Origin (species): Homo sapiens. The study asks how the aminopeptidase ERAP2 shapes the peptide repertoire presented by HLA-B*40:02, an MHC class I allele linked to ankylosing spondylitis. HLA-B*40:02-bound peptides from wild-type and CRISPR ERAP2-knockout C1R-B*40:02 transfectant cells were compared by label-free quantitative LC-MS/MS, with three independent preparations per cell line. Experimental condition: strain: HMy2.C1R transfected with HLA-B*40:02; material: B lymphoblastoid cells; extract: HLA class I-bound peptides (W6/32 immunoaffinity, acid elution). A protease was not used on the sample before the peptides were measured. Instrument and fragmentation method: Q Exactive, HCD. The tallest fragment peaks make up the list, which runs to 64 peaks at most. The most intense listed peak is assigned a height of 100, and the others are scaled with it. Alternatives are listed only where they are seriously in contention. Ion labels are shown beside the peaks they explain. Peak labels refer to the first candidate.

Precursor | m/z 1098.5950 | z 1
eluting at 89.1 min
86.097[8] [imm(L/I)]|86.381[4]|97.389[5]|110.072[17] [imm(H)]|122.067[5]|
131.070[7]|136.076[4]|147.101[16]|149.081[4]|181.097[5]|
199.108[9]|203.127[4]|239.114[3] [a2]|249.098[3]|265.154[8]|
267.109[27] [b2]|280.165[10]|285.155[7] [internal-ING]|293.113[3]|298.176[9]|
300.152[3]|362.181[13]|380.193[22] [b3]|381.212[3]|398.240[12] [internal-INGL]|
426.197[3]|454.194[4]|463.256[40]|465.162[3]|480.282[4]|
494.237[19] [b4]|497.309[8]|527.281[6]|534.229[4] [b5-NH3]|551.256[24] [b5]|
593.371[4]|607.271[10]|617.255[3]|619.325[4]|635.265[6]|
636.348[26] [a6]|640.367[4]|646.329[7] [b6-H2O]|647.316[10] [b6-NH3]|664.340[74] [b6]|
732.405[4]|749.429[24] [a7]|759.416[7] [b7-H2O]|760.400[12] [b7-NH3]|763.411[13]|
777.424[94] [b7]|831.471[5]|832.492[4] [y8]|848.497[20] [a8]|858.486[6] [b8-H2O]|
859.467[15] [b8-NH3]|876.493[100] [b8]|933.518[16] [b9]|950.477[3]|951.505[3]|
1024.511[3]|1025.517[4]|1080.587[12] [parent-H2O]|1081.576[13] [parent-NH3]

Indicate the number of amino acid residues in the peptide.
Peptide length = 10 residues.

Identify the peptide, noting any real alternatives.
HEINGLLVGF
Chance of being right: 0.99

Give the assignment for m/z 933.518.
m/z 933.518, ion b9, the first 9 residues (HEINGLLVG), charge 1+.